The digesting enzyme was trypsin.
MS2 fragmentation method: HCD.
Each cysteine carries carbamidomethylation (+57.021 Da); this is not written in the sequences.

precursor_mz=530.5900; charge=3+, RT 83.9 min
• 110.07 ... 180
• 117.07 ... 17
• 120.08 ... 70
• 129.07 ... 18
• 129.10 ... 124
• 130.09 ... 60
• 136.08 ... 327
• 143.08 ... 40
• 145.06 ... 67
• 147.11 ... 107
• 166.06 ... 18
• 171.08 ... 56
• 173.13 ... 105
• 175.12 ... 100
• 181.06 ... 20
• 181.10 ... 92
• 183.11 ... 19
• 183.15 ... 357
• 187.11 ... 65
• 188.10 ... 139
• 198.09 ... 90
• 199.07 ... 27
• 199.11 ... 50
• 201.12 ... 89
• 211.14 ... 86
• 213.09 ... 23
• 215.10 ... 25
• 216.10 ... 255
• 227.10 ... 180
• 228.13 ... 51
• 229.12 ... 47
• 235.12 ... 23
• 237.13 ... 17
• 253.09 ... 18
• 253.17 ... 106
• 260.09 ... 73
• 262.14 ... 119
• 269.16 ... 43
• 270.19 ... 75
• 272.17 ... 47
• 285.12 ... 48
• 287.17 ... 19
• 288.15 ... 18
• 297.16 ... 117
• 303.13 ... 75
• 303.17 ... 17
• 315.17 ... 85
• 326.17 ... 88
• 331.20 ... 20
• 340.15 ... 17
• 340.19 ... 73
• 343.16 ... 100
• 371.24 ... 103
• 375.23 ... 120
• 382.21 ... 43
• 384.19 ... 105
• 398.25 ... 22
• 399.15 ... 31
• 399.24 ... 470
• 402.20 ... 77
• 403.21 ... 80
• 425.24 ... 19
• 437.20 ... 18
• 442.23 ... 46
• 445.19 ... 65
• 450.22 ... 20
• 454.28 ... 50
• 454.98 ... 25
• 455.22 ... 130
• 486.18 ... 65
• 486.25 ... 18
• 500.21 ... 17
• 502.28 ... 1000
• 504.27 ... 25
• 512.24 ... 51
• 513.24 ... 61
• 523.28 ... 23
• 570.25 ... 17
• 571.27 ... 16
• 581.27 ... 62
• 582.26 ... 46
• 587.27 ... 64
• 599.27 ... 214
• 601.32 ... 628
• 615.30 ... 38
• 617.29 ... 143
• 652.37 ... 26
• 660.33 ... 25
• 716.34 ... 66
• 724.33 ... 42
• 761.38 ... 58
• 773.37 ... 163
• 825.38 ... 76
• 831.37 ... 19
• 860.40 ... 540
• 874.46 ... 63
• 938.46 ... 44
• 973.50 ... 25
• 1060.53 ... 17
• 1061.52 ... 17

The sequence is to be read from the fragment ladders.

Neutral mass 1588.748 Da (precursor m/z 530.5900, 3+).

y ions: C-terminus first, starting mass water plus a proton (19.018):
y1 147.11: +128.09 = K
y2 262.14: +115.03 = D
y3 375.23: +113.09 = L/I
y4 504.27: +129.04 = E
y5 601.32: +97.05 = P
y6 716.34: +115.02 = D
y7 773.37: +57.03 = G
y8 860.40: +87.03 = S
y9 973.50: +113.10 = L/I
y10 1060.53: +87.03 = S
Going from the last y ion to the whole peptide (MH+): 529.23 = an open gap

b series read N-terminus first; origin at a proton (1.007):
b2 216.10: +215.09 = maybe N + T, or Q + S; order not shown
b3 315.17: +99.07 = V
b4 402.20: +87.03 = S
b6 617.29: +215.09 = maybe N + T, or Q + S; order not shown

b 402.20 plus y 1060.53 differs from the neutral mass plus two protons by 128.03 = Q

So far the sequence reads {215.09}VSQSLSGDPELDK, with masses in place of the unread parts. L is written for L/I.

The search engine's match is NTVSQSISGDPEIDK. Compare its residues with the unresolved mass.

NT accounts for the 215.09 gap (calc. 215.091).
Whole peptide: calculated 1588.758 Da, measured 1588.748.

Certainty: 0.90
Fragment annotation: 129.10 -> y1-H2O+ | 130.09 -> y1-NH3+ | 147.11 -> y1+ | 188.10 -> a2+ | 198.09 -> b2-H2O+ | 199.07 -> b2-NH3+ | 216.10 -> b2+ | 260.09 -> int. SGD | 262.14 -> y2+ | 285.12 -> int. SQS-H2O | 287.17 -> a3+ | 288.15 -> int. TVS | 297.16 -> b3-H2O+ | 303.13 -> int. SQS | 315.17 -> b3+ | 340.19 -> int. PEI | 375.23 -> y3+ | 384.19 -> b4-H2O+ | 399.15 -> int. GDPE | 402.20 -> b4+ | 455.22 -> int. DPEI | 486.25 -> y4-H2O+ | 504.27 -> y4+ | 512.24 -> b5-H2O+ | 599.27 -> b6-H2O+ | 601.32 -> y5+ | 617.29 -> b6+ | 716.34 -> y6+ | 773.37 -> y7+ | 860.40 -> y8+ | 973.50 -> y9+ | 1060.53 -> y10+